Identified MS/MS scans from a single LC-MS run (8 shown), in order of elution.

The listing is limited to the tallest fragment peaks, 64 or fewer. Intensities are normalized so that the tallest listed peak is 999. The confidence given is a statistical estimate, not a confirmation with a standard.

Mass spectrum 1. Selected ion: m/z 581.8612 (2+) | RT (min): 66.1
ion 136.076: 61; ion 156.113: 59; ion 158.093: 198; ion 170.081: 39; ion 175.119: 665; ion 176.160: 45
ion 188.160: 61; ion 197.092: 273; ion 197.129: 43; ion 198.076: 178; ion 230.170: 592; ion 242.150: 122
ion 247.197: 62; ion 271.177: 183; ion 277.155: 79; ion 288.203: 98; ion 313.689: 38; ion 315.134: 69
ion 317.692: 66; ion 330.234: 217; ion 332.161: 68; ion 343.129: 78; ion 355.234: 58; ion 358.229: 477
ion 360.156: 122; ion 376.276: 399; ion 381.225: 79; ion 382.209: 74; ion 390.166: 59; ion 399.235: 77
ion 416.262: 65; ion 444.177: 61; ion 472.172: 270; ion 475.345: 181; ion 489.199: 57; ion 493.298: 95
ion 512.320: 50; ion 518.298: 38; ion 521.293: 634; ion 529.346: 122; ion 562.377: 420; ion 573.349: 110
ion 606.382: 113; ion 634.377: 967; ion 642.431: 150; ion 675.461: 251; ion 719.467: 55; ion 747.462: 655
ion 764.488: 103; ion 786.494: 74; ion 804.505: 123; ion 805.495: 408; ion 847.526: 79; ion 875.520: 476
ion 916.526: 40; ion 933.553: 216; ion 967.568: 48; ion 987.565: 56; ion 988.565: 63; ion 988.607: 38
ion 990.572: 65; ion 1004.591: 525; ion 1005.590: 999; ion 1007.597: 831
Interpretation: [TMT6plex]-QYLLQLR
Estimated confidence: 99%
Mods: a TMT 6/10/11-plex tag on the N-terminus | Intensity explained: 53% | Bond coverage: 6 of 6
Assignments: b(3) at 634.38, y(1) at 175.12, b(4) at 747.46, b(2) at 521.29, cleaved tag at 230.17, b(1) at 358.23, b(5) at 875.52, y(6) at 805.50, a(1) at 330.23, y(1)-NH3 at 158.09, y(2)-NH3 at 271.18, y(5) at 642.43, y(4) at 529.35, LQ internal at 242.15, a(3) at 606.38, precursor-NH3(2+) at 573.35, y(2) at 288.20, a(2) at 493.30, YL internal at 277.16, a(5) at 847.53, y(3)-NH3 at 399.24, y(3) at 416.26, Imm-Y at 136.08, LLQ internal at 355.23, a(4) at 719.47, y(4)-NH3 at 512.32, b(6) at 988.61, YLLQ internal at 518.30

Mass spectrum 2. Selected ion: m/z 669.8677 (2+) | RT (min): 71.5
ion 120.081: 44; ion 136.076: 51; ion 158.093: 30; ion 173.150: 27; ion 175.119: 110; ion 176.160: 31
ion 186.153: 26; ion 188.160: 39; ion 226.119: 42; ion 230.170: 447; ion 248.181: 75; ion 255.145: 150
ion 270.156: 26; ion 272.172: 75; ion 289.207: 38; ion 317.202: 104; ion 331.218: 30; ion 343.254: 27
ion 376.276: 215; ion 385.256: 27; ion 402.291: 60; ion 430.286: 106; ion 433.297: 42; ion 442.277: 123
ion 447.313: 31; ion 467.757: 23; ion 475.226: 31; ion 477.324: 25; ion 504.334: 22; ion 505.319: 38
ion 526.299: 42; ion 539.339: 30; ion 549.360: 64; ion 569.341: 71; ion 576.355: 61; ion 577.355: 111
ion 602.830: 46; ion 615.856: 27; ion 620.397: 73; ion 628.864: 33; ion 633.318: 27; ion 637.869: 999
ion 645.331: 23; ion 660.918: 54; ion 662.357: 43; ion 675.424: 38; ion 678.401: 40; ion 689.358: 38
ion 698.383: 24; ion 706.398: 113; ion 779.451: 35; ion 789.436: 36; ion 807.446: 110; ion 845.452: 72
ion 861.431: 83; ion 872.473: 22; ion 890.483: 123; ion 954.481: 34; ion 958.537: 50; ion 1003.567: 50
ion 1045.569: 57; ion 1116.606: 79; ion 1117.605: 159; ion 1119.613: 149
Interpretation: [TMT6plex]-SIFETM[Oxidation]LPR
Estimated confidence: 99%
Mods: a TMT 6/10/11-plex tag on the N-terminus and oxidation on M6 | Intensity explained: 61% | Bond coverage: 8 of 8
Assignments: precursor-CH4SO(2+) at 637.87, cleaved tag at 230.17, y(2)-NH3 at 255.15, b(6)-CH4SO at 890.48, b(4) at 706.40, b(3) at 577.36, b(5) at 807.45, y(1) at 175.12, b(2) at 430.29, b(1) at 317.20, y(2) at 272.17, y(7)-CH4SO at 845.45, y(5)-CH4SO at 569.34, a(3) at 549.36, a(2) at 402.29, b(7)-CH4SO at 1003.57, y(8)-CH4SO at 958.54, Imm-F at 120.08, a(4) at 678.40, a(1) at 289.21, b(5)-H2O at 789.44, a(5) at 779.45, b(6) at 954.48, y(1)-NH3 at 158.09, y(3) at 385.26, y(6)-CH4SO at 698.38

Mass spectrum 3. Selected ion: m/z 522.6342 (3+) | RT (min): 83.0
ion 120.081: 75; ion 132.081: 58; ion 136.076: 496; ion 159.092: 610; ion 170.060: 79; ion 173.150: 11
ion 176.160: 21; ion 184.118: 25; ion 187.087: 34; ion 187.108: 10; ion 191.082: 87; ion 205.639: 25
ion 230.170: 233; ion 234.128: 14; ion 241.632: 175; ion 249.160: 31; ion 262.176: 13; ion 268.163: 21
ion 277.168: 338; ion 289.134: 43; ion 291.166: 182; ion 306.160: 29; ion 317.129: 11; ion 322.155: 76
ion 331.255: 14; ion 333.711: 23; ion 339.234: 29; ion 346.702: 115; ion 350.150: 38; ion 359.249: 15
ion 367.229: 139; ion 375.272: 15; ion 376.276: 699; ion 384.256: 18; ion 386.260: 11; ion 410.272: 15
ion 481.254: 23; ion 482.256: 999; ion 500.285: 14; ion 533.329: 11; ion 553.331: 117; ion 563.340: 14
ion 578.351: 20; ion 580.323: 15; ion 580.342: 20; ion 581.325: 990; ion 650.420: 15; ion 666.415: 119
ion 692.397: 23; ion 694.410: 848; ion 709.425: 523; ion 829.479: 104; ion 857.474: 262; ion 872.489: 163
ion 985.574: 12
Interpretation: [TMT6plex]-HDVLYWFK[TMT6plex]
Estimated confidence: 99%
Mods: a TMT 6/10/11-plex tag on the N-terminus and a TMT 6/10/11-plex tag on K8 | Intensity explained: 87% | Bond coverage: 7 of 7
Assignments: b(2) at 482.26, b(3) at 581.33, b(4) at 694.41, y(1) at 376.28, Imm-W at 159.09, y(3) at 709.43, Imm-Y at 136.08, b(5) at 857.47, cleaved tag at 230.17, b(3)(2+) at 291.17, b(2)(2+) at 241.63, y(4) at 872.49, b(1) at 367.23, a(4) at 666.42, a(3) at 553.33, y(3)-NH3(2+) at 346.70, a(5) at 829.48, YW-CO internal at 322.16, Imm-F at 120.08, YW internal at 350.15, a(1) at 339.23, b(1)(2+) at 184.12, y(3)-NH3 at 692.40, y(1)-NH3 at 359.25, y(2)(2+) at 262.18, y(5) at 985.57

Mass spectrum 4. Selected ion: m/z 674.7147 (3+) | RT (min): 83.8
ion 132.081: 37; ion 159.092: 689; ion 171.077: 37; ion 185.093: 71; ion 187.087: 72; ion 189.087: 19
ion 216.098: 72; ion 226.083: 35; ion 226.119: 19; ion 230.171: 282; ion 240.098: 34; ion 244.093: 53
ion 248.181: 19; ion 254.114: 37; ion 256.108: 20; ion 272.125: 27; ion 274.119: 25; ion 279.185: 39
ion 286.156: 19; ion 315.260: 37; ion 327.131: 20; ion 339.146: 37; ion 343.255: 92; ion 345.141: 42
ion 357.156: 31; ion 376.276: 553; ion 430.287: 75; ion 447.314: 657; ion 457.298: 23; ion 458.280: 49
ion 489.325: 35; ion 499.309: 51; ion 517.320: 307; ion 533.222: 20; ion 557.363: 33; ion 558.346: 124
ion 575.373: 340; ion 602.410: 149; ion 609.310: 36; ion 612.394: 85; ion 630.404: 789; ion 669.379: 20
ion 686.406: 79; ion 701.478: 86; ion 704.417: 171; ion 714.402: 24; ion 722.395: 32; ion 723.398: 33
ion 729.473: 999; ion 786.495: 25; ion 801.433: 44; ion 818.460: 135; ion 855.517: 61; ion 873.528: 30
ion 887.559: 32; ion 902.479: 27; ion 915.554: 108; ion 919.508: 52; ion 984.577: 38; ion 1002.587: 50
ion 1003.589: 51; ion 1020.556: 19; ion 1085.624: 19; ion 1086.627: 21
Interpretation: [TMT6plex]-LSSLVWSTTNEQAK[TMT6plex]
Estimated confidence: 99%
Mods: a TMT 6/10/11-plex tag on the N-terminus and a TMT 6/10/11-plex tag on K14 | Intensity explained: 89% | Bond coverage: 13 of 13
Assignments: b(5) at 729.47, b(4) at 630.40, Imm-W at 159.09, y(2) at 447.31, y(1) at 376.28, y(3) at 575.37, b(3) at 517.32, cleaved tag at 230.17, y(4) at 704.42, a(4) at 602.41, y(5) at 818.46, y(3)-NH3 at 558.35, b(6) at 915.55, b(1) at 343.26, a(5) at 701.48, b(4)-H2O at 612.39, y(4)-H2O at 686.41, b(2) at 430.29, TN internal at 216.10, NE internal at 244.09, y(6) at 919.51, b(7) iso1 at 1003.59, b(3)-H2O at 499.31, b(7) at 1002.59, y(5)-NH3 at 801.43, TNE internal at 345.14, b(7)-H2O at 984.58, a(1) at 315.26, ST-H2O internal at 171.08, a(3) at 489.33, NE-H2O internal at 226.08, y(3)-H2O at 557.36, a(6) at 887.56, y(6)-NH3 at 902.48, WS internal at 274.12, b(8)-H2O iso1 at 1086.63, WS-H2O internal at 256.11, TNE-H2O internal at 327.13, ST internal at 189.09, y(7) at 1020.56, VW internal at 286.16, b(8)-H2O at 1085.62

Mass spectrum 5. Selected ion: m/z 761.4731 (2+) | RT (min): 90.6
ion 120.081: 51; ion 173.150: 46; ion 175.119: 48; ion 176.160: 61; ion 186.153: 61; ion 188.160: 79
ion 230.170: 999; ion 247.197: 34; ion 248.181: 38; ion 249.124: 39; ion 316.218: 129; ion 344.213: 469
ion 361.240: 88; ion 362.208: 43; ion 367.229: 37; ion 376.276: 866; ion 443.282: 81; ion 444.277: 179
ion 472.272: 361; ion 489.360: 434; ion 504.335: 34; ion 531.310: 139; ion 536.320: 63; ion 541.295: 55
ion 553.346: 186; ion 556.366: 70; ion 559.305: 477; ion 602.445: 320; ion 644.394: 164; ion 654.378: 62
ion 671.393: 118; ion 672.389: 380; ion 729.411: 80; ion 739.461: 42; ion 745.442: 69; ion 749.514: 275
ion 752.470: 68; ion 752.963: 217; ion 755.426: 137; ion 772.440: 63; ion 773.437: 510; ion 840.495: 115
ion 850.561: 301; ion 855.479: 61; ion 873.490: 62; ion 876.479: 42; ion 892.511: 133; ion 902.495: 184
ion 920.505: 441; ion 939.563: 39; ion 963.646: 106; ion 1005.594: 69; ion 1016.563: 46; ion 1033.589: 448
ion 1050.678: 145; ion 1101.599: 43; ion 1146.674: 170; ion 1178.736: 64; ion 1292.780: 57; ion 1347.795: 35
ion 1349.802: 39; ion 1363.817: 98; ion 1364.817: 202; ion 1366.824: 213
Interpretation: [TMT6plex]-NQSLTFLIK[TMT6plex]
Estimated confidence: 99%
Mods: a TMT 6/10/11-plex tag on the N-terminus and a TMT 6/10/11-plex tag on K9 | Intensity explained: 79% | Bond coverage: 8 of 8
Assignments: cleaved tag at 230.17, y(1) at 376.28, b(5) at 773.44, b(3) at 559.31, b(1) at 344.21, b(7) at 1033.59, b(6) at 920.51, y(2) at 489.36, b(4) at 672.39, b(2) at 472.27, y(3) at 602.45, y(5) at 850.56, y(4) at 749.51, precursor-NH3(2+) at 752.96, b(6)-H2O at 902.50, a(2) at 444.28, b(8) at 1146.67, a(4) at 644.39, y(7) at 1050.68, a(3) at 531.31, b(5)-H2O at 755.43, a(6) at 892.51, a(1) at 316.22, y(6) at 963.65, a(5) at 745.44, a(7) at 1005.59, precursor-H2O(2+) at 752.47, y(8) at 1178.74, b(4)-H2O at 654.38, b(3)-H2O at 541.30, Imm-F at 120.08, b(7)-NH3 at 1016.56, LTF internal at 362.21, TF internal at 249.12
Looks chimeric with: [TMT6plex]-NVIDTTLDNEVSTVPPAIR, 3+, precursor 761.75. Ions: y(1) at 175.12, b(2) at 443.28, y(5) at 553.35, b(3) at 556.37, b(4) at 671.39, b(5) at 772.44, y(8) at 840.50, b(6) at 873.49, y(9) at 939.56, b(8) at 1101.60

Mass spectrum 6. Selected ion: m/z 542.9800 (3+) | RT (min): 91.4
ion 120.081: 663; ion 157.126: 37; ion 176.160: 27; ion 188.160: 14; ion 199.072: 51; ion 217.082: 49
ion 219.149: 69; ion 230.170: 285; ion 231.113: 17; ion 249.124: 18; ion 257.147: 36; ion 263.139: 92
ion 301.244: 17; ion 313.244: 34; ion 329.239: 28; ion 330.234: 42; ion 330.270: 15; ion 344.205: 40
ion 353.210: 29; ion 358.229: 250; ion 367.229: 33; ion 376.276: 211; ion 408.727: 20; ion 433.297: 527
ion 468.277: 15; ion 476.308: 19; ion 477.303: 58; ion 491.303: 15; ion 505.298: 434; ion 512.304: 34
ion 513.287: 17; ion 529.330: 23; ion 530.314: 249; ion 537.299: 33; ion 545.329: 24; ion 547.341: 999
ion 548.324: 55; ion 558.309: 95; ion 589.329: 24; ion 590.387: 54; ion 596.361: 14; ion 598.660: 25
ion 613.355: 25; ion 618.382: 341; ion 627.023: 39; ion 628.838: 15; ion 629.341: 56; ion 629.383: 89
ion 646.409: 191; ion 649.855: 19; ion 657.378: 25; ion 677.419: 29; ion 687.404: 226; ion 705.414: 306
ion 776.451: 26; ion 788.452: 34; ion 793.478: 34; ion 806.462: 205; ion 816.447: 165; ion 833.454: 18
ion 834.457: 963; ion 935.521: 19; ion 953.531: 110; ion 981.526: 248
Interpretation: [TMT6plex]-QFLSEFVNGK[TMT6plex]
Estimated confidence: 99%
Mods: a TMT 6/10/11-plex tag on the N-terminus and a TMT 6/10/11-plex tag on K10 | Intensity explained: 86% | Bond coverage: 9 of 9
Assignments: y(3) at 547.34, b(5) at 834.46, Imm-F at 120.08, y(2) at 433.30, b(2) at 505.30, b(3) at 618.38, b(4) at 705.41, cleaved tag at 230.17, b(1) at 358.23, y(3)-NH3 at 530.31, b(6) at 981.53, b(4)-H2O at 687.40, y(1) at 376.28, a(5) at 806.46, y(4) at 646.41, b(5)-H2O at 816.45, a(6) at 953.53, y(4)-NH3 at 629.38, a(2) at 477.30, a(3) at 590.39, SE-H2O internal at 199.07, SE internal at 217.08, a(1) at 330.23, y(5) at 793.48, a(4) at 677.42, y(5)-NH3 at 776.45, y(3)-H2O at 529.33

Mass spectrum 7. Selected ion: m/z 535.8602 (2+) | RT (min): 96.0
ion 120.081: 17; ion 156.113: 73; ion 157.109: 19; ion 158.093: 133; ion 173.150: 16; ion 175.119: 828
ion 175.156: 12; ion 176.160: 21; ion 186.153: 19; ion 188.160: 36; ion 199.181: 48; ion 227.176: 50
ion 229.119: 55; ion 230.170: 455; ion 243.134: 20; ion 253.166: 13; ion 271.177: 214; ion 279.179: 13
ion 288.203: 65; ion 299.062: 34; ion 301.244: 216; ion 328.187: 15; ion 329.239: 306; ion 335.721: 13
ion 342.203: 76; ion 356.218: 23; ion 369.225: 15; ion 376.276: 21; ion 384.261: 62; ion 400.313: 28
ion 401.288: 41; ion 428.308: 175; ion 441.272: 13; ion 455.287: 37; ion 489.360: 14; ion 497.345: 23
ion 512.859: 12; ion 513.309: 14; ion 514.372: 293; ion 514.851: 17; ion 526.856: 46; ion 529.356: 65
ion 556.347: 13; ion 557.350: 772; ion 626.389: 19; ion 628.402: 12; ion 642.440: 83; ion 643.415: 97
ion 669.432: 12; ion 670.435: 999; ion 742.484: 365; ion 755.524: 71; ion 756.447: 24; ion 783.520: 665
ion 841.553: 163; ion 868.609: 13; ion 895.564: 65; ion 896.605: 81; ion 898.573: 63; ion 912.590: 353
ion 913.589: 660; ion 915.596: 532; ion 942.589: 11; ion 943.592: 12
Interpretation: [TMT6plex]-VVELLLR
Estimated confidence: 99%
Mods: a TMT 6/10/11-plex tag on the N-terminus | Intensity explained: 74% | Bond coverage: 6 of 6
Assignments: b(4) at 670.44, y(1) at 175.12, b(3) at 557.35, b(5) at 783.52, cleaved tag at 230.17, y(6) at 742.48, b(1) at 329.24, y(4) at 514.37, a(1) at 301.24, y(2)-NH3 at 271.18, b(2) at 428.31, y(1)-NH3 at 158.09, y(5) at 643.42, a(4) at 642.44, b(6) at 896.61, VEL internal at 342.20, a(5) at 755.52, a(3) at 529.36, y(2) at 288.20, y(3)-NH3 at 384.26, VE internal at 229.12, LL internal at 227.18, LL-CO internal at 199.18, precursor-H2O(2+) at 526.86, y(3) at 401.29, VELL internal at 455.29, a(2) at 400.31, ELL internal at 356.22, y(4)-NH3 at 497.35, EL internal at 243.13, y(5)-NH3 at 626.39, y(1)-H2O at 157.11, a(6) at 868.61

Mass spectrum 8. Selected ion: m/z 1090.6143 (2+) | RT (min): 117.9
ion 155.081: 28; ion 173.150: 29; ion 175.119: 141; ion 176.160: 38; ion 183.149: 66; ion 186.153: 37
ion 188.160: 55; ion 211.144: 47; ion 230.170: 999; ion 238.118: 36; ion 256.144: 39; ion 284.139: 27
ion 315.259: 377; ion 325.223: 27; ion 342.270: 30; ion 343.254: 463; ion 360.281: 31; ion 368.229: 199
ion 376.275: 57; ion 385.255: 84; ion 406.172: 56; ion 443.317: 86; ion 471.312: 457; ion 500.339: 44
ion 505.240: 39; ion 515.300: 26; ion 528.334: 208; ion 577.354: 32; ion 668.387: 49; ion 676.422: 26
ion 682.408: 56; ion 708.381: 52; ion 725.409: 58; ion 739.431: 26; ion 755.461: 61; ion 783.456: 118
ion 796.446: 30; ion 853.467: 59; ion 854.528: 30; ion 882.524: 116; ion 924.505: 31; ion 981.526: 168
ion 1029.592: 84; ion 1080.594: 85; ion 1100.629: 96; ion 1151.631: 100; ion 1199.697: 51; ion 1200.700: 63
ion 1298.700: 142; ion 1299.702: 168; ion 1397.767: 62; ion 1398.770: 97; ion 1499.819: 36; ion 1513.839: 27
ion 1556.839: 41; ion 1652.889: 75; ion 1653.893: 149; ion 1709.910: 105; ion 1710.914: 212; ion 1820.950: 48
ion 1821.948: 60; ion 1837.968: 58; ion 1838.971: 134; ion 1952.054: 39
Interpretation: [TMT6plex]-IQGPGTVFAVGAGAGPWPIR
Estimated confidence: 99%
Mods: a TMT 6/10/11-plex tag on the N-terminus | Intensity explained: 85% | Bond coverage: 16 of 19
Assignments: cleaved tag at 230.17, b(1) at 343.25, b(2) at 471.31, a(1) at 315.26, y(18) iso1 at 1710.91, b(3) at 528.33, y(3)-NH3 at 368.23, y(13) iso1 at 1299.70, y(10) at 981.53, y(13) at 1298.70, y(1) at 175.12, b(6) at 783.46, b(7) at 882.52, y(18) at 1709.91, y(12) at 1151.63, y(14) iso1 at 1398.77, b(9) at 1100.63, a(2) at 443.32, y(11) at 1080.59, b(8) at 1029.59, y(3) at 385.26, y(17) at 1652.89, PI-CO internal at 183.15, b(10) iso1 at 1200.70, y(14) at 1397.77, a(6) at 755.46, y(19)-NH3 iso1 at 1821.95, y(8) at 853.47, y(6) at 725.41, y(19) at 1837.97, b(5) at 682.41, y(6)-NH3 at 708.38, b(10) at 1199.70, y(5) at 668.39, y(19)-NH3 at 1820.95, PI internal at 211.14, a(3) at 500.34, PW-CO internal at 256.14, y(9) at 924.51, y(7) at 796.45, a(7) at 854.53, GP internal at 155.08, PW internal at 284.14

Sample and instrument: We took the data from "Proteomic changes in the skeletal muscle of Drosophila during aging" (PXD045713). Organism of origin: Drosophila melanogaster. Sample details: run type: fraction series; strain: w1118; material: thorax (skeletal muscle), male; mixed conditions: age 1 week and 8 weeks; fraction: 11. Proteins were proteolysed with trypsin. Mass spectrometer: Orbitrap Fusion. Fragmentation method: HCD.